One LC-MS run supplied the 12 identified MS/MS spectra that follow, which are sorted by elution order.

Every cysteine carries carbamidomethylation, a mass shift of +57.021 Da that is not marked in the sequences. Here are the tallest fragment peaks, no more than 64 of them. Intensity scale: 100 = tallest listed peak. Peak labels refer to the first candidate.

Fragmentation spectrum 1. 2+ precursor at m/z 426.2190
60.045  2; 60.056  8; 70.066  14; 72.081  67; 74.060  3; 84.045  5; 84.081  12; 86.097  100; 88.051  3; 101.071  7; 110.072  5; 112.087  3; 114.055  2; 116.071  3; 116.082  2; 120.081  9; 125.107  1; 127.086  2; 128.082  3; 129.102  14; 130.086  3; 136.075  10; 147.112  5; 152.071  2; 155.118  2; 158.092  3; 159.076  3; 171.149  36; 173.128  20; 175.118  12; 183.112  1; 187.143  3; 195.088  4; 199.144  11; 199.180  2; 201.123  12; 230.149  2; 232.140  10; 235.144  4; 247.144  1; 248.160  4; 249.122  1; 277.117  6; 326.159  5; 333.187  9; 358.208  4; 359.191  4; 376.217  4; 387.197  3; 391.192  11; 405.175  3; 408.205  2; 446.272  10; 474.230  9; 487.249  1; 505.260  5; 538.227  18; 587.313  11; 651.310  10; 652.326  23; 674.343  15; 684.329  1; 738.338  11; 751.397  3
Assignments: immonium S = 60.045; immonium E-H2O = 84.045; immonium L/I = 86.097; immonium R-NH3 = 112.087; y1-NH3+ = 158.092; a2+ = 173.128; y1+ = 175.118; b2-H2O+ = 183.112; b2+ = 201.123; y5++ = 326.159; y3+ = 391.192; y4-CH4SO+ = 474.230; y4+ = 538.227; y5-CH4SO+ = 587.313; y5+ = 651.310; y6-CH4SO+ = 674.343; y6+ = 738.338
Top candidate: LSIM[Oxidation]SER - near certain
Modifications: oxidation on M4; Formula: C34H62N10O13S; Source protein: Leucine-rich PPR motif-containing protein, mitochondrial (Lrpprc, Q6PB66); Residues whose order the peaks leave open: S5-E6
Further peaks fit a co-eluting peptide: VVFEQTK, 2+, precursor 425.74. Ions: y1+ = 147.112; b2+ = 199.144; y2+ = 248.160; y3+ = 376.217; y4+ = 505.260; y5+ = 652.326; y6+ = 751.397

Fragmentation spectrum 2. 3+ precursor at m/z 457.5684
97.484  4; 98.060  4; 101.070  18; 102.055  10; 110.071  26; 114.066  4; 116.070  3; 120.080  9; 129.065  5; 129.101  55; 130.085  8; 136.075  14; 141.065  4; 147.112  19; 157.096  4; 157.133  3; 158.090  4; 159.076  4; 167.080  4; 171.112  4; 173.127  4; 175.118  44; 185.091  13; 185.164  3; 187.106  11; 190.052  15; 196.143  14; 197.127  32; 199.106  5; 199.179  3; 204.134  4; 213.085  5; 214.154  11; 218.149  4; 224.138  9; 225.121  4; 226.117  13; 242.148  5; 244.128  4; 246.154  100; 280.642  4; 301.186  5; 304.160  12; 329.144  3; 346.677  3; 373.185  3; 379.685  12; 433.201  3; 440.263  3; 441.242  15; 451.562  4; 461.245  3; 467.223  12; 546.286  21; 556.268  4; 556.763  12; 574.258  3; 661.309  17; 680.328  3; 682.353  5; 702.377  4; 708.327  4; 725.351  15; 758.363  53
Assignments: a1+ = 101.070; immonium E = 102.055; y1-NH3+ = 158.090; y1+ = 175.118; a2+ = 214.154; b2-H2O+ = 224.138; b2-NH3+ = 225.121; b2+ = 242.148; y2+ = 304.160; y6++ = 379.685; y3+ = 433.201; p-H2O+++ = 451.562; b4-H2O+ = 467.223; y4+ = 546.286; y9-H2O++ = 556.268; y9-NH3++ = 556.763; y5+ = 661.309; y6+ = 758.363
Top candidate: QLQDKPDLEER - near certain
Modifications: none; Formula: C57H95N17O22; Source protein: Calcium-independent phospholipase A2-gamma (Pnpla8, Q8K1N1); Residues whose order the peaks leave open: Q1-L2, Q3-K5

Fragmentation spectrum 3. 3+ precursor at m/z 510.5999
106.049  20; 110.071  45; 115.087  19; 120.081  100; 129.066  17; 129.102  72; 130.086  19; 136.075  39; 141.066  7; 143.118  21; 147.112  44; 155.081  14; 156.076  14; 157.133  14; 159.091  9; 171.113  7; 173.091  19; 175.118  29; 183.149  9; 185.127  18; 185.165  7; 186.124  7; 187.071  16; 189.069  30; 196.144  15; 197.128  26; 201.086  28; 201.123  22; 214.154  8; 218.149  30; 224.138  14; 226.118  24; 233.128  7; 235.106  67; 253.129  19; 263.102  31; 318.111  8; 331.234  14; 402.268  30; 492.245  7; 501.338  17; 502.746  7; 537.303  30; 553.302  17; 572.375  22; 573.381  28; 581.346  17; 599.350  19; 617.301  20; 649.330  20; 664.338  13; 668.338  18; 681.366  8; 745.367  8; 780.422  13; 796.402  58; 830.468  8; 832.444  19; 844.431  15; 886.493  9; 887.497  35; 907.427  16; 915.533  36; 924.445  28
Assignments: immonium H = 110.071; y1-H2O+ = 129.102; y1-NH3+ = 130.086; y1+ = 147.112; a2+ = 214.154; b2-H2O+ = 224.138; b5-H2O+ = 537.303; y5+ = 617.301; b6-H2O+ = 668.338; y6-CH4SO+ = 681.366; y6+ = 745.367; y7+ = 844.431
Top candidate: QLLAEMVQSHM[Oxidation]VK - very likely
Modifications: oxidation on M11; Formula: C65H112N18O20S2; Source protein: von Willebrand factor A domain-containing protein 8 (Vwa8, Q8CC88); Residues whose order the peaks leave open: Q1-M6, S9-V12

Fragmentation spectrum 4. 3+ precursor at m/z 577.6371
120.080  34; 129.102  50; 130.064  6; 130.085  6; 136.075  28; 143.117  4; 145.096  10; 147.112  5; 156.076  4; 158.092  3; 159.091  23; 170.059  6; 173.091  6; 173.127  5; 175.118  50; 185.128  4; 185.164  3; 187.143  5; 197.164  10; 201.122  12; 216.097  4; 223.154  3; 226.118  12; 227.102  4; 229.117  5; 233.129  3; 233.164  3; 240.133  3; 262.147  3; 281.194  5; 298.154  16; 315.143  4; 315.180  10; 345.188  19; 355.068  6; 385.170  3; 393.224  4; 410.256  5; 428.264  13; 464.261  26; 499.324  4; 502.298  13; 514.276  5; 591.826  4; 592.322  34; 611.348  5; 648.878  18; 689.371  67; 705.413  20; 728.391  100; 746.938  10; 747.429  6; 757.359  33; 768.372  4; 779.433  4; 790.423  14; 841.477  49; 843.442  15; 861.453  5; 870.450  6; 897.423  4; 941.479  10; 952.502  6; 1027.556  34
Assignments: immonium F = 120.080; AT-CO internal = 145.096; b2++ = 158.092; immonium W = 159.091; AT internal = 173.091; y1+ = 175.118; LA internal = 185.128; DL-CO internal = 201.122; PQ internal = 226.118; DL internal = 229.117; b2-NH3+ = 298.154; WQ internal = 315.143; b2+ = 315.180; y6++ = 345.188; y3+ = 393.224; y4+ = 464.261; b4+ = 514.276; y5+ = 592.322; y6+ = 689.371; b6+ = 757.359; y7+ = 790.423; y8-H2O+ = 843.442; y8+ = 861.453; b7+ = 870.450; b8+ = 941.479
Top candidate: KWQAQDLATPQAFAR - near certain
Modifications: none; Formula: C78H119N23O22; Source protein: NAD-dependent protein deacylase sirtuin-5, mitochondrial (Sirt5, Q8K2C6); Residues whose order the peaks leave open: K1-W2, Q3-A4, Q5-D6, F13-A14
Further peaks fit a co-eluting peptide: KWLPELVDR, 2+, precursor 578.33. Ions: b3+ = 428.264; y4+ = 502.298; y6+ = 728.391; y7+ = 841.477; y8+ = 1027.556

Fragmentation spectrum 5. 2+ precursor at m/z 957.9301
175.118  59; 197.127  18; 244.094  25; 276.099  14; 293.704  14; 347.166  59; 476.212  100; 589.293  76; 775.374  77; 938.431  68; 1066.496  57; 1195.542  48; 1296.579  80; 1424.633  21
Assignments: y1+ = 175.118; b2-H2O+ = 197.127; M[Oxidation]Q internal = 276.099; y3+ = 347.166; y4+ = 476.212; y5+ = 589.293; y6+ = 775.374; y7+ = 938.431; y8+ = 1066.496; y9+ = 1195.542; y10+ = 1296.579; y11+ = 1424.633
Top candidate: LTEM[Oxidation]QTEQYWIEGDR - near certain
Modifications: oxidation on M4; Formula: C82H123N21O30S; Source protein: AFG1-like ATPase (Afg1l, Q3V384); Residues whose order the peaks leave open: L1-M4, G13-D14

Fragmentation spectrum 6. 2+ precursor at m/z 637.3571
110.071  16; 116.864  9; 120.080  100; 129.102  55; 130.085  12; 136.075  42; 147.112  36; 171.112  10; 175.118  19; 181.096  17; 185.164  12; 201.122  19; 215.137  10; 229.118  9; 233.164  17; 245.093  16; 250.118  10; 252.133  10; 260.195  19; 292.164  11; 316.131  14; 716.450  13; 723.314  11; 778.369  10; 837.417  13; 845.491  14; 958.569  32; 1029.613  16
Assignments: y1-H2O+ = 129.102; y1-NH3+ = 130.085; y1+ = 147.112; b2-CH4SO+ = 181.096; b2+ = 245.093; b3-CH4SO+ = 252.133; y2+ = 260.195; b3+ = 316.131; y6+ = 716.450; y7+ = 845.491; y8+ = 958.569; y9+ = 1029.613
Top candidate: M[Oxidation]PALETLEILK - near certain
Modifications: oxidation on M1; Formula: C57H100N12O18S; Source protein: Pyruvate dehydrogenase phosphatase regulatory subunit, mitochondrial (Pdpr, Q7TSQ8); Residues whose order the peaks leave open: M1-P2, T6-I9

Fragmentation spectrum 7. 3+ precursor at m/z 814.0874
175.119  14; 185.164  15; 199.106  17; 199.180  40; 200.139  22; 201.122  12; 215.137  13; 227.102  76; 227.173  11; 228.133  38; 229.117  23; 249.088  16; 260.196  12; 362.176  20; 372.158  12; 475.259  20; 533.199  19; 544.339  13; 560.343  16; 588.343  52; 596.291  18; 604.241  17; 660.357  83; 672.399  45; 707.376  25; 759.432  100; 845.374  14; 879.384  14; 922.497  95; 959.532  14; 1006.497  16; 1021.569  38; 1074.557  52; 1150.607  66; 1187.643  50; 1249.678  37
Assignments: a2+ = 199.180; VE-CO internal = 201.122; IT internal = 215.137; b2+ = 227.173; VE internal = 229.117; TM[Oxidation] internal = 249.088; y2+ = 260.196; ITM[Oxidation] internal = 362.176; b4+ = 475.259; PSSM[Oxidation]N internal = 533.199; y5+ = 544.339; a5+ = 560.343; b5+ = 588.343; PSSM[Oxidation]NA internal = 604.241; y7+ = 672.399; y8+ = 759.432; y9+ = 922.497; b9+ = 1006.497; y10+ = 1021.569; y11+ = 1150.607; y12+ = 1249.678
Top candidate: IITM[Oxidation]LPSSM[Oxidation]NAVEVYSGANGILK - near certain
Modifications: oxidation on M4 and oxidation on M9; Formula: C106H178N26O35S2; Source protein: 3-hydroxyisobutyrate dehydrogenase, mitochondrial (Hibadh, Q99L13); Residues whose order the peaks leave open: T3-M4, P6-M9, N10-A11, G17-A18, N19-I21, L22-K23

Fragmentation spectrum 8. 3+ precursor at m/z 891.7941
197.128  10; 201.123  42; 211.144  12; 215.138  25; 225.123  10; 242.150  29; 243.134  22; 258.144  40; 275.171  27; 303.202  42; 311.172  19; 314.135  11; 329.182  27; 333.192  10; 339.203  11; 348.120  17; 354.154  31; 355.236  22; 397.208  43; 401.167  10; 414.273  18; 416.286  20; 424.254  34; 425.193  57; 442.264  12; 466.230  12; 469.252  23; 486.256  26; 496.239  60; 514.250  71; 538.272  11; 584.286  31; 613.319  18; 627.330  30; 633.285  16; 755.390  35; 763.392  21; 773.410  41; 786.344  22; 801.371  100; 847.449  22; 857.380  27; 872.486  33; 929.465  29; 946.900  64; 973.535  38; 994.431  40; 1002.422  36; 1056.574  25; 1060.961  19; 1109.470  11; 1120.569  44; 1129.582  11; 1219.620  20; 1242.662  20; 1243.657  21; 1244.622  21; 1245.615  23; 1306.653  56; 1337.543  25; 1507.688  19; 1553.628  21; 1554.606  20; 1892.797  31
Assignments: a2+ = 215.138; b2-H2O+ = 225.123; b2+ = 243.134; y3+ = 303.202; PDT internal = 314.135; IQP internal = 339.203; PDTS internal = 401.167; y4+ = 416.286; a5+ = 486.256; b5-H2O+ = 496.239; b5+ = 514.250; PDTSLV internal = 613.319; b6+ = 627.330; b7+ = 755.390; y7+ = 773.410; y8+ = 872.486; y9+ = 973.535; y10+ = 1120.569; y11+ = 1219.620; y12-CH4SO+ = 1242.662; y12-CH4SO+ isotope = 1243.657; y12+ = 1306.653
Top candidate: ELEAAIQPDTSLVSVM[Oxidation]TVNNEIGVK - near certain
Modifications: oxidation on M16; Formula: C114H193N29O42S; Source protein: Cysteine desulfurase (Nfs1, Q9Z1J3); Residues whose order the peaks leave open: E1-L2, E3-A5, P8-V13, N19-E21, G23-K25

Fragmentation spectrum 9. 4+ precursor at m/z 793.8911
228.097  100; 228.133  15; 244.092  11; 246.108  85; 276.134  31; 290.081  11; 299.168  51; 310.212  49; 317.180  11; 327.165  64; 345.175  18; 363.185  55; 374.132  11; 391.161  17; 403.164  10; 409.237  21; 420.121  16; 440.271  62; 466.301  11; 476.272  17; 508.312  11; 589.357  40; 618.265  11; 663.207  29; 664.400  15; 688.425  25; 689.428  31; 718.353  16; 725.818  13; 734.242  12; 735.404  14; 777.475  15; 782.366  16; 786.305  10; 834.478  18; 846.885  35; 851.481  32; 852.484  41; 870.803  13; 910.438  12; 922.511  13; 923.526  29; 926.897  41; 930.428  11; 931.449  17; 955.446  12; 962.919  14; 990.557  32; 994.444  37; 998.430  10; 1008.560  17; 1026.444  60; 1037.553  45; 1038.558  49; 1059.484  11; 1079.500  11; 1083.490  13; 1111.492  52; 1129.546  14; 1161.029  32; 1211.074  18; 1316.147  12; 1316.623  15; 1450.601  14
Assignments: b3-H2O+ = 228.097; GLG internal = 228.133; b3+ = 246.108; CE internal = 290.081; GLGA internal = 299.168; PLV internal = 310.212; a4+ = 317.180; b4-H2O+ = 327.165; b4+ = 345.175; CEL internal = 403.164; y3+ = 440.271; PLVVG internal = 466.301; PTPLV internal = 508.312; y14+++ = 618.265; y5+ = 718.353; y11++ = 725.818; b8-H2O+ = 735.404; y12++ = 782.366; b9-H2O+ = 834.478; y13++ = 846.885; b9+ = 852.484; y14++ = 926.897; b11-H2O+ = 990.557; y7+ = 994.444; b11+ = 1008.560; y17++ = 1026.444; y8-CH4SO+ = 1059.484; y19-CH4SO++ = 1079.500; y19++ = 1111.492; y20++ = 1161.029
Top candidate: SGTVPTPLVVGLGAACELAQQEM[Oxidation]EYDHKR - very likely
Modifications: oxidation on M23; Formula: C135H218N38O46S2; Source protein: Cysteine desulfurase (Nfs1, Q9Z1J3); Residues whose order the peaks leave open: S1-T3, P5-V9, G13-A15, A19-E22, M23-E24, Y25-D26, H27-R29

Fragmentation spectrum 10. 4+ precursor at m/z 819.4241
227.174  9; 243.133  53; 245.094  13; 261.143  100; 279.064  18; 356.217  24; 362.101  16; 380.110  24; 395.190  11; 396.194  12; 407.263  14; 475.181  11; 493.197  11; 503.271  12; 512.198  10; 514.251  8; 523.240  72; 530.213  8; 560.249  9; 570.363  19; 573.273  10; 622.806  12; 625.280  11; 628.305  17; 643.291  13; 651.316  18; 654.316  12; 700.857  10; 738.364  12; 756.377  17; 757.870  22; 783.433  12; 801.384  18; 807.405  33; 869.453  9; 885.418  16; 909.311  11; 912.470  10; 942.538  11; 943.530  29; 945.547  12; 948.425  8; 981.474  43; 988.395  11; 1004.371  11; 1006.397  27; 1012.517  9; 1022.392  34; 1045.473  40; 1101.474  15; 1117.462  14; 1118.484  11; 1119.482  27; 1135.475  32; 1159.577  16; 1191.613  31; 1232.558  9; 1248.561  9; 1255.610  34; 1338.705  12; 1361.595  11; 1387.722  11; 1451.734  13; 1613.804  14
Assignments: VPIP internal = 407.263; y9++ = 523.240; b10++ = 573.273; b11++ = 622.806; y11++ = 628.305; b12++ = 651.316; y6+ = 654.316; b13++ = 700.857; b14++ = 757.870; y7+ = 801.384; b15++ = 807.405; b17++ = 912.470; y8+ = 948.425; y9-CH4SO+ = 981.474; y9+ = 1045.473; y11-CH4SO+ = 1191.613; y11+ = 1255.610; y13-CH4SO+ = 1387.722; y13+ = 1451.734; b15+ = 1613.804
Top candidate: KYAHM[Oxidation]VDVGQVGVNVPIPVPLPM[Oxidation]FSFTGSR - very likely
Modifications: oxidation on M5 and oxidation on M23; Formula: C149H232N38O41S2; Source protein: Methylmalonate-semialdehyde/malonate-semialdehyde dehydrogenase [acylating], mitochondrial (Aldh6a1, Q9EQ20); Residues whose order the peaks leave open: K1-Q10, P16-I17, P18-V19, P20-L21, S25-R30

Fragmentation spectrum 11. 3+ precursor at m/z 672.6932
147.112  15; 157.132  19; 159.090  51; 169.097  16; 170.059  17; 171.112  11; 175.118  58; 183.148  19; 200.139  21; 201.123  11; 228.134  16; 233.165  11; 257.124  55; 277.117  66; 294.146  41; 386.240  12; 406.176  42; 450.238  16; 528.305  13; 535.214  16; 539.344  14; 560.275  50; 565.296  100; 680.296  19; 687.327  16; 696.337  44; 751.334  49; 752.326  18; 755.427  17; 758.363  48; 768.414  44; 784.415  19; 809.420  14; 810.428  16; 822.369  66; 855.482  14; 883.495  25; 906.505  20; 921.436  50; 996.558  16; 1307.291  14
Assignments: y1+ = 147.112; b3+ = 257.124; y2-NH3+ = 277.117; y2+ = 294.146; y4-CH4SO+ = 386.240; y4+ = 450.238; y6+ = 680.296; y7-CH4SO+ = 687.327; y7+ = 751.334; y8-CH4SO+ = 758.363; b8+ = 784.415; y8+ = 822.369; b9+ = 883.495; y9+ = 921.436; b10+ = 996.558
Top candidate: GAQVTDIVVLVVAADDGVM[Oxidation]K - near certain
Modifications: oxidation on M19; Formula: C87H150N22O30S; Source protein: Translation initiation factor IF-2, mitochondrial (Mtif2, Q91YJ5); Residues whose order the peaks leave open: G1-Q3, V4-V8, G17-V18

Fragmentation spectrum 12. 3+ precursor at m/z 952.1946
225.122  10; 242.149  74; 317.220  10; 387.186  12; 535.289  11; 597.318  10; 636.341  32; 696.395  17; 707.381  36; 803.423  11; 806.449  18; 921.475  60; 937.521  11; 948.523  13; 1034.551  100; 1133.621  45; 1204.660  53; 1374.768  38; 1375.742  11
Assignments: b2-NH3+ = 225.122; b2+ = 242.149; GETV internal = 387.186; y4+ = 535.289; PGETVL internal = 597.318; y5+ = 636.341; y6+ = 707.381; y7+ = 806.449; y8+ = 921.475; b9+ = 937.521; y9+ = 1034.551; y10+ = 1133.621; y11+ = 1204.660; y13+ = 1374.768
Top candidate: IQPGETVLVTAAAGATGLAVIDVATNVFR - very likely
Modifications: none; Formula: C127H212N34O40; Source protein: Quinone oxidoreductase-like protein 2 (Cryzl2, Q3UNZ8); Residues whose order the peaks leave open: I1-Q2, P3-V9, T10-T16, G17-L18, N26-R29

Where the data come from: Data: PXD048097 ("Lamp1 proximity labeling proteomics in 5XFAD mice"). Derived from Mus musculus. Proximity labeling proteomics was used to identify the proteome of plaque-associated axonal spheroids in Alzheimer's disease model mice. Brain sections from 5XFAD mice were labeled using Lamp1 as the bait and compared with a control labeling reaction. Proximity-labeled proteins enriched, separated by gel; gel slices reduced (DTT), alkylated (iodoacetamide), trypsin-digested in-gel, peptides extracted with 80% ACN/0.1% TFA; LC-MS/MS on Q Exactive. Enzyme used for proteolysis: trypsin. Setup: Q Exactive, HCD.